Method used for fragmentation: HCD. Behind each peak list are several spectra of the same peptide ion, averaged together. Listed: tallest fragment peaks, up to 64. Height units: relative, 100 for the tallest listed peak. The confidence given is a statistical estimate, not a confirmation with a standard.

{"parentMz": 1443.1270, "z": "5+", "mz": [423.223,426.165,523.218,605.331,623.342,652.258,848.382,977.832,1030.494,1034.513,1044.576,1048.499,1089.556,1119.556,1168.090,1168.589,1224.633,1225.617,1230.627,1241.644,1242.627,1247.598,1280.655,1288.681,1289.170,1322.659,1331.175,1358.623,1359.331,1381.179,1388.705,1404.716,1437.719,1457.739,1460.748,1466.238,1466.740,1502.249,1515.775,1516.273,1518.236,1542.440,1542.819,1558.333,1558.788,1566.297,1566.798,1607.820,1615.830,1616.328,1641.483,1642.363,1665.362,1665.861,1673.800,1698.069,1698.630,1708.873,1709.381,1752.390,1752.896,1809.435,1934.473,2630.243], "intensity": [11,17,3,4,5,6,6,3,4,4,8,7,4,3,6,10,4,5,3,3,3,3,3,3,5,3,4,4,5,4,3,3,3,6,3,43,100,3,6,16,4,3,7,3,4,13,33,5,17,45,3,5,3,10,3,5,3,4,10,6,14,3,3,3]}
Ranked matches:
  DYFPEPVTVSWNSGALTSGVHTFPAVLQSSGLYSLSSVVTVPSSSLGTQTYIC[Carbamidomethyl]NVNHKPSNTKVDKR (60%)
Peak annotations: 1044.58 -> y9 | 1230.63 -> y21^2 | 1466.24 -> y26^2 | 977.83 -> y26^3 | 1515.78 -> y27^2 | 1566.30 -> y28^2 | 1615.83 -> y29^2 | 1665.36 -> y30^2 | 1708.87 -> y31^2 | 1752.39 -> y32^2 | 1168.59 -> y32^3 | 426.17 -> b3 | 523.22 -> b4 | 652.26 -> b5 | 848.38 -> b7 | 1048.50 -> b9 | 1457.74 -> y26-NH3^2 | 1030.49 -> b9-H2O | 423.22 -> internal-PEPV | 623.34 -> internal-PEPVTV | 1466.74 -> y26^2 M+1 | 1516.27 -> y27^2 M+1 | 1566.80 -> y28^2 M+1 | 1616.33 -> y29^2 M+1 | 1665.86 -> y30^2 M+1 | 1709.38 -> y31^2 M+1 | 1752.90 -> y32^2 M+1